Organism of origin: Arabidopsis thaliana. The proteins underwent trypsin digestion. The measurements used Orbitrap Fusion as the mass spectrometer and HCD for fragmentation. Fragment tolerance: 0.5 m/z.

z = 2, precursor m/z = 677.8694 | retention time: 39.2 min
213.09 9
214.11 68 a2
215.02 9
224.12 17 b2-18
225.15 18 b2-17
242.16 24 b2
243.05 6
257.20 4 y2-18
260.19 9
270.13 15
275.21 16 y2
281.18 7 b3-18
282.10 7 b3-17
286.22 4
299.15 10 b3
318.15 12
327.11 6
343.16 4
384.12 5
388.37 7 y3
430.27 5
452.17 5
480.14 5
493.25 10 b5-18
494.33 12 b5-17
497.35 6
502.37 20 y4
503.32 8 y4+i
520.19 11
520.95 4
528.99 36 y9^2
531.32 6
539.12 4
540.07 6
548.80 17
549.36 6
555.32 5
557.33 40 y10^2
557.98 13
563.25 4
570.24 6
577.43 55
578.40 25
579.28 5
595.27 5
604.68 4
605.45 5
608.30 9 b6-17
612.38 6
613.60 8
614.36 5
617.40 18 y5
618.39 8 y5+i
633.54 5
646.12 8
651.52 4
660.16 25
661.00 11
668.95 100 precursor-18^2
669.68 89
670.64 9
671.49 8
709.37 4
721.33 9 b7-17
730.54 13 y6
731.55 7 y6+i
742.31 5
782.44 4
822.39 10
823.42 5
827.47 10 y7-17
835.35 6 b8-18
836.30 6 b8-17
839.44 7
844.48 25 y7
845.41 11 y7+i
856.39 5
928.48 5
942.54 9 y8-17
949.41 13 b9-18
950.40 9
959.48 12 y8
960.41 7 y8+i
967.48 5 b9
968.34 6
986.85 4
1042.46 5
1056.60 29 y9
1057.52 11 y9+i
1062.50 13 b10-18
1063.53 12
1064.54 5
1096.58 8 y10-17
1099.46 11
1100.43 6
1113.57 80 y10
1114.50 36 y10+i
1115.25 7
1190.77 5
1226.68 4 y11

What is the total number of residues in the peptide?
Its length is 12 residues.

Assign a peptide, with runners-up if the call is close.
1) QLGPDNLDNLKK	confident

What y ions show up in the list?
y2, y3, y4, y5, y6, y7, y8, y9, y10 and y11.

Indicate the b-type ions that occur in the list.
b2, b3 and b9.